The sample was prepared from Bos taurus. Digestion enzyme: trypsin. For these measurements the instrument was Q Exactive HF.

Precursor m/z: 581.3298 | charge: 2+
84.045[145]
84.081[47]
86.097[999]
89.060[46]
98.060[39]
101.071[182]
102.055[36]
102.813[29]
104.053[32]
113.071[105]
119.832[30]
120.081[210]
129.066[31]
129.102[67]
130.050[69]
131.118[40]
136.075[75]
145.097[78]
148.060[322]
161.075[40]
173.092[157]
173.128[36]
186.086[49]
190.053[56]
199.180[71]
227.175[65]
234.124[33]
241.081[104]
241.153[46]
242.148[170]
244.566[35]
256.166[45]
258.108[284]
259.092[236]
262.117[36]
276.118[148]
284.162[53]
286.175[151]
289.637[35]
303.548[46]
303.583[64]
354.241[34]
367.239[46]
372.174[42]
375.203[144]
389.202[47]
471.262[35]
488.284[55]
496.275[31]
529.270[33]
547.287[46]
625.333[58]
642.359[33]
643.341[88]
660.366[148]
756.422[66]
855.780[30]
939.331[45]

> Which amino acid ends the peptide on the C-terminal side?
E, glutamate.

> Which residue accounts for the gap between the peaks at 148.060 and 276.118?
Measured gap 128.058 versus residue mass 128.059: a match to glutamine (Q).

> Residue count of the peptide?
10 residues long.

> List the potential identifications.
TALINFLLQE, almost certain, 99%

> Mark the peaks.
84.045 (Imm-E-H2O), 86.097 (Imm-L/I), 101.071 (Imm-Q), 102.055 (Imm-E), 120.081 (Imm-F), 130.050 (y1-H2O), 145.097 (a2), 148.060 (y1), 173.092 (b2), 199.180 (int(LI-CO)), 227.175 (int(LI)), 234.124 (int(NF-CO)), 242.148 (int(LQ)), 258.108 (y2-H2O), 259.092 (y2-NH3), 262.117 (int(NF)), 276.118 (y2), 286.175 (b3), 372.174 (y3-NH3), 375.203 (int(INF)), 389.202 (y3), 488.284 (int(LINF)), 496.275 (b5-NH3), 642.359 (b6-H2O), 643.341 (b6-NH3), 660.366 (b6), 756.422 (b7-NH3)

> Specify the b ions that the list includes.
b2, b3 and b6.

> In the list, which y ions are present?
y1, y2 and y3.

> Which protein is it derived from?
leucine--tRNA ligase (LARS2, E1B768), residues 894 to 903.